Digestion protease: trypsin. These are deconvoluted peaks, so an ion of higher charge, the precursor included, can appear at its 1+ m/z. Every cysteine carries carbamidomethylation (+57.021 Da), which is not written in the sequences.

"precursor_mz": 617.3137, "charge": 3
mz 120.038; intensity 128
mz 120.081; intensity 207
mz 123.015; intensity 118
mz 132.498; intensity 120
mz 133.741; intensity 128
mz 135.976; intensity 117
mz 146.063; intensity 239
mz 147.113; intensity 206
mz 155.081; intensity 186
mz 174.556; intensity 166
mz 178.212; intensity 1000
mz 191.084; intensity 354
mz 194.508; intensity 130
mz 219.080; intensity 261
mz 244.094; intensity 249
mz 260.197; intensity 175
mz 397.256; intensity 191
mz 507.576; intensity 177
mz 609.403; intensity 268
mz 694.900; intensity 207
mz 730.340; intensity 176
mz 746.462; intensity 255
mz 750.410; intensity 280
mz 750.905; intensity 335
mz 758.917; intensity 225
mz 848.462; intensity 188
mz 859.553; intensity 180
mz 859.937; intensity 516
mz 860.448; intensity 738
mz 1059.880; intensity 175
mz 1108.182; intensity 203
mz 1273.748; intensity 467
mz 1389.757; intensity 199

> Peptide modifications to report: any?
Modifications to report: none.

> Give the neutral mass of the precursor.
The neutral mass is 1848.919 Da, from (m/z − 1.00728) × 3.

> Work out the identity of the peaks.
y1 +K = 147.113, y2 +L = 260.197, y3 +H = 397.256, y5 +LV = 609.403, y6 +H = 746.462, y7 +I = 859.553, y10 +WDL = 1273.748, y12^2 +QD = 758.917, y14^2 +SD = 859.937, b2 +MS = 219.080, y12-NH3^2 = 750.410, a2 = 191.084, internal DQ = 244.094, y12-NH3^2 M+1 = 750.905

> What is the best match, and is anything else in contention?
MSDQDWDLIHLVHLK (confidence 0.99)

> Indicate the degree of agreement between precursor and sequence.
m/z (calc) = 617.3137; error = 0.0 ppm.

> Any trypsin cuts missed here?
Zero.

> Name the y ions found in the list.
y1, y2, y3, y5, y6, y7, y10, y12 and y14.